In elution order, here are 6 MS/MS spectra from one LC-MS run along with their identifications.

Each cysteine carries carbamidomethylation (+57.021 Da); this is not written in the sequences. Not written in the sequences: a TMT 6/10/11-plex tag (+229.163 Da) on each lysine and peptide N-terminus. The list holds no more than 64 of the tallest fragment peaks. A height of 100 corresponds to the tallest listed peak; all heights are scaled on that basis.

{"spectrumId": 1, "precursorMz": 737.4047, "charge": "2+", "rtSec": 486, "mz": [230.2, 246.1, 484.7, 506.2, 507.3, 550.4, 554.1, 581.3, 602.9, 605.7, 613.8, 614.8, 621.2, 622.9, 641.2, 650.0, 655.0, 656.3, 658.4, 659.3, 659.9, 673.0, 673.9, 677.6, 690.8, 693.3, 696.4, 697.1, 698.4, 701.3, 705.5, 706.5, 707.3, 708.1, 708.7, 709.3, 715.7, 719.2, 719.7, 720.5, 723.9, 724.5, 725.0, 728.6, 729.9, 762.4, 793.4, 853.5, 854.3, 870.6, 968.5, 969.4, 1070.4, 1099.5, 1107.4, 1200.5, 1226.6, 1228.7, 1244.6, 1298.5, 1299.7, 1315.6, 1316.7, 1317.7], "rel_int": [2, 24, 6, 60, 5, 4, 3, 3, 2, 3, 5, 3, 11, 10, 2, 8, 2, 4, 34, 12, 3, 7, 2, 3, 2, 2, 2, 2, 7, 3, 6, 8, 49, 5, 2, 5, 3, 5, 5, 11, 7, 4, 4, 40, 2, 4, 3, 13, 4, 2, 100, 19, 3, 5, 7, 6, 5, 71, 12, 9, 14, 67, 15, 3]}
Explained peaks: y2 (246.1), y4 (506.2), y4 isotope (507.3), y5 (621.2), a2 (696.4), b2-H2O (706.5), b2-NH3 (707.3), b2-NH3 isotope (708.1), b2 (724.5), p-H2O^2 (728.6), b3 (853.5), b3 isotope (854.3), b4 (968.5), b4 isotope (969.4), b5 (1099.5), b6 (1228.7), b7 (1299.7)
Candidates, best first:
#1 HKEDMEAR	98%
Elemental formula: C56[13C]8H106N16[15N]2O19S
Intensity explained: 58%
Source protein: Uncharacterized protein YdcY (ydcY, P64457)
Location: 59-66

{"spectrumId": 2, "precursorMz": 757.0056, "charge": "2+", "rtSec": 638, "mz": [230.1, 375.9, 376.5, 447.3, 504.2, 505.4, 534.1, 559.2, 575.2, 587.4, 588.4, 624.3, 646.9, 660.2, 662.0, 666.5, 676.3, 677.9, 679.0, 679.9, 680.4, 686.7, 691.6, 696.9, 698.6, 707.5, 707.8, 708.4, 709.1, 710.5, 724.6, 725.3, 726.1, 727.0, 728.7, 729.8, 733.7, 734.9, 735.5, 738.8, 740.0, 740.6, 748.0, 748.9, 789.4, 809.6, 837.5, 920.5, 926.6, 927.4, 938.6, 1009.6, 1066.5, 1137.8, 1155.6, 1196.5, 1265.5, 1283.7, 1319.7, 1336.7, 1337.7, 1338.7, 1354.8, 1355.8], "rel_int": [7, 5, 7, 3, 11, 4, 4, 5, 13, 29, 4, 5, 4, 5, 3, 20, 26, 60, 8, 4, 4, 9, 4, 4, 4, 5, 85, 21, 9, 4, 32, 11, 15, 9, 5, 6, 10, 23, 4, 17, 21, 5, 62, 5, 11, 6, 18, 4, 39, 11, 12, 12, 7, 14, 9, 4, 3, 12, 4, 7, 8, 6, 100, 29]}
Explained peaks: y1 (376.5), y2 (447.3), y3 (504.2), y3 isotope (505.4), a1 (559.2), y4 (575.2), b1 (587.4), b1 isotope (588.4), y5 (676.3), b2-NH3 (707.5), b2 (724.6), p-H2O^2 (748.0), y6 (789.4), a3 (809.6), b3 (837.5), b4-H2O (920.5), y7 (926.6), b4 (938.6), b5 (1009.6), b6 (1066.5), b7 (1137.8)
Candidates, best first:
#1 KHITAGAK	99%
Elemental formula: C60[13C]12H124N15[15N]3O16
Intensity explained: 35%
Source protein: Glyceraldehyde-3-phosphate dehydrogenase A (gapA, P0A9B4)
Location: 108-115

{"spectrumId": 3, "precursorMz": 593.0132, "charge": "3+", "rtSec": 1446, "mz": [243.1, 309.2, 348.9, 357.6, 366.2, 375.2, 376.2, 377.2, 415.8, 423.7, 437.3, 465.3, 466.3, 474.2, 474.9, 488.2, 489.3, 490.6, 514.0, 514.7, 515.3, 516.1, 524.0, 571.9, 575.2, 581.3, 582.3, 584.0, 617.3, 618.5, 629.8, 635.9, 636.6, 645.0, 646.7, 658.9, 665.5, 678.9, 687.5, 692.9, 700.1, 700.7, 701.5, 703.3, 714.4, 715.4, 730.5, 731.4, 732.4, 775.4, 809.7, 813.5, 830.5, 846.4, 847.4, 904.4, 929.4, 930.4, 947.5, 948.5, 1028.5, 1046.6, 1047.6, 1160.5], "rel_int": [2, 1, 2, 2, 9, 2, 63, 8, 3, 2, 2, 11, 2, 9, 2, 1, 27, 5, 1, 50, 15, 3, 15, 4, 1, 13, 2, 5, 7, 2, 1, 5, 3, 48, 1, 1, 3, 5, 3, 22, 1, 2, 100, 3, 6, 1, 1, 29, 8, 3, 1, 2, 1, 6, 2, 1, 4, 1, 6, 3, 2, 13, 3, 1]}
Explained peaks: y4^2 (366.2), y1 (376.2), y1 isotope (377.2), y5^2 (415.8), b6^2 (423.7), b7-H2O^2 (465.3), b7^2 (474.2), y2 (489.3), b8-H2O^2 (514.7), b8^2 (524.0), b9-H2O^2 (571.9), b9^2 (581.3), y3 (617.3), y3 isotope (618.5), b10-H2O^2 (635.9), b10^2 (645.0), b11^2 (701.5), y4-NH3 (714.4), y4-NH3 isotope (715.4), y4 (731.4), y4 isotope (732.4), b5 (775.4), b6 (846.4), b6 isotope (847.4), b7-H2O (929.4), b7-H2O isotope (930.4), b7 (947.5), b7 isotope (948.5), b8 (1046.6), b8 isotope (1047.6)
Candidates, best first:
#1 TTDVEATVNQIK	99%
Elemental formula: C71[13C]8H135N17[15N]2O26
Intensity explained: 81%
Source protein: 4-hydroxy-3-methylbut-2-en-1-yl diphosphate synthase (flavodoxin) (ispG, P62622)
Location: 38-49

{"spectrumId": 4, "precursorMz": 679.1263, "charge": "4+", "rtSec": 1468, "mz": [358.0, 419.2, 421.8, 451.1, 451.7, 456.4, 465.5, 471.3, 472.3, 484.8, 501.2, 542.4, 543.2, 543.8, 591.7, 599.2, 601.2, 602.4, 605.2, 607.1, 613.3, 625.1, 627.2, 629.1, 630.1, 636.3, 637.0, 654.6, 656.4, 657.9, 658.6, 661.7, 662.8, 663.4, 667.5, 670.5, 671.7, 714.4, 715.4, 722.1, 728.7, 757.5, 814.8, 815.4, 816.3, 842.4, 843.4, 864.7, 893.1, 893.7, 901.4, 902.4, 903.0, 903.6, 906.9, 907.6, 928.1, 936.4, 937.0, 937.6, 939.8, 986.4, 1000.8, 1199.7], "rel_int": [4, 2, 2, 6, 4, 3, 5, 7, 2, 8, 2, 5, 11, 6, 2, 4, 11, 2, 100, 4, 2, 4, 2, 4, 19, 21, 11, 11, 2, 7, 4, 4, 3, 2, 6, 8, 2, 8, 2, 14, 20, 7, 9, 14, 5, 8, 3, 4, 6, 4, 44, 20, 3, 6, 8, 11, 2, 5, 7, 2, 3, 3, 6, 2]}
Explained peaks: y3 (419.2), b9^2 (543.2), b4 (601.2), b14^3 (605.2), y9^2 (630.1), b11^2 (636.3), b5 (714.4), b5 isotope (715.4), y11^2 (722.1), b13^2 (728.7), y12^2 (757.5), y13^2 (815.4), b6 (842.4), b6 isotope (843.4), y15^2 (893.1), y8 (901.4), y8 isotope (902.4), b14^2 (906.9), y16^2 (936.4), b8 (986.4)
Candidates, best first:
#1 AGDQIQSGVDAAIKPGNTLPM[Oxidation]R	98%
Elemental formula: C110[13C]8H199N31[15N]2O37S
Intensity explained: 62%
Source protein: Large ribosomal subunit protein uL2 (rplB, P60424)
Location: 112-133

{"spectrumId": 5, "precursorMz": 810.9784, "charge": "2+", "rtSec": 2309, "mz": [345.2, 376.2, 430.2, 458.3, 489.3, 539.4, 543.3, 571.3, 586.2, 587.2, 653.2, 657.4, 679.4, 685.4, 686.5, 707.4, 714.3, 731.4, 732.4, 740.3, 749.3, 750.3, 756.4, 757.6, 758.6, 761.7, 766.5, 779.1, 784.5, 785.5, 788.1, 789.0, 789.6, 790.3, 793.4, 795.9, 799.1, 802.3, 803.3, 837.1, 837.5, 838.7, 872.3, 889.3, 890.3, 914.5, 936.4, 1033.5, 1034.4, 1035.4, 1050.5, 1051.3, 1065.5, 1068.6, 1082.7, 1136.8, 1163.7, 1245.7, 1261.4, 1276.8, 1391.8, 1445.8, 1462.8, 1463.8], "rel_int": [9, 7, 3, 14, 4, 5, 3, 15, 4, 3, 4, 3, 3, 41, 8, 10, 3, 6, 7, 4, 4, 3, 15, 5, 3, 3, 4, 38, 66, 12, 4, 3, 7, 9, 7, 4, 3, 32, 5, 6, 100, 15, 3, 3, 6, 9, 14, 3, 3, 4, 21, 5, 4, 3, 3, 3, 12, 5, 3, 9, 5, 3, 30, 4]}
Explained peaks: b1 (345.2), y1 (376.2), a2 (430.2), b2 (458.3), y2 (539.4), a3 (543.3), b3 (571.3), y3 (653.2), a4 (657.4), b4 (685.4), b4 isotope (686.5), y4 (740.3), a5 (756.4), b5-H2O (766.5), b5 (784.5), b5 isotope (785.5), p-H2O^2 (802.3), y5 (837.5), y5 isotope (838.7), y6 (936.4), y7-NH3 (1033.5), y7-NH3 isotope (1034.4), y7 (1050.5), y7 isotope (1051.3), b8-NH3 (1065.5), b8 (1082.7), y8 (1163.7), b9 (1245.7), y9 (1276.8)
Candidates, best first:
#1 DLLNVPSNYK	99%
Elemental formula: C68[13C]8H123N15[15N]2O21
Intensity explained: 67%
Source protein: Phosphoserine aminotransferase (serC, Q8XEA7)
Location: 59-68

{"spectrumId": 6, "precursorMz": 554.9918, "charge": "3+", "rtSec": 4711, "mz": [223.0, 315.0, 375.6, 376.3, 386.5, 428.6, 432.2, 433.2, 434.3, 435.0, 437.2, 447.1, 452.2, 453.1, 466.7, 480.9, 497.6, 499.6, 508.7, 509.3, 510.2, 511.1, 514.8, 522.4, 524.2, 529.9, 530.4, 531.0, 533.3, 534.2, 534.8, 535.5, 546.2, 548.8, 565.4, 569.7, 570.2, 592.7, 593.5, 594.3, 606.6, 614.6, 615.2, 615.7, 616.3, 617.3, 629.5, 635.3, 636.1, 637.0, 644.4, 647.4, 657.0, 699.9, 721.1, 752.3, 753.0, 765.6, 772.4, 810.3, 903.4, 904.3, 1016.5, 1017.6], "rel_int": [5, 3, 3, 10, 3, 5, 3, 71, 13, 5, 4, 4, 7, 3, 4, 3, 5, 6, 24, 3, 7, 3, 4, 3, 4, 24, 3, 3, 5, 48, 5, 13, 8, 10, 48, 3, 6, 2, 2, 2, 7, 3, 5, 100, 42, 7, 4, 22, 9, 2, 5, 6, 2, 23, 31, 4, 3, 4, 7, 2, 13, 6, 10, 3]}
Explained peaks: y1 (376.3), y2 (433.2), y2 isotope (434.3), b7^2 (508.7), y3 (534.2), b8^2 (565.4), b9^2 (615.7), b10-H2O^2 (635.3), y4 (647.4), b5 (772.4), b6 (903.4), b6 isotope (904.3), b7 (1016.5), b7 isotope (1017.6)
Candidates, best first:
#1 ADQIDMLITGK	99%
Elemental formula: C67[13C]8H129N15[15N]2O22S
Intensity explained: 54%
Source protein: HTH-type transcriptional regulator UlaR (ulaR, P0A9W2)
Location: 221-231

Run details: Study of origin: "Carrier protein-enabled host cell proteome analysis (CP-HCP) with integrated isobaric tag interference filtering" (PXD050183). The sample derives from Escherichia coli. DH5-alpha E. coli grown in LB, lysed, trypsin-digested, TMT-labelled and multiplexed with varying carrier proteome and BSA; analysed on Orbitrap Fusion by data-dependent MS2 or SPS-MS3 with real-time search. Experimental condition: strain: DH5-alpha; material: cell lysate digest; medium: LB broth. The digestion used trypsin. Note that the data were acquired on Orbitrap Fusion with CID fragmentation. The fragment scans are low resolution (about ±0.5 m/z).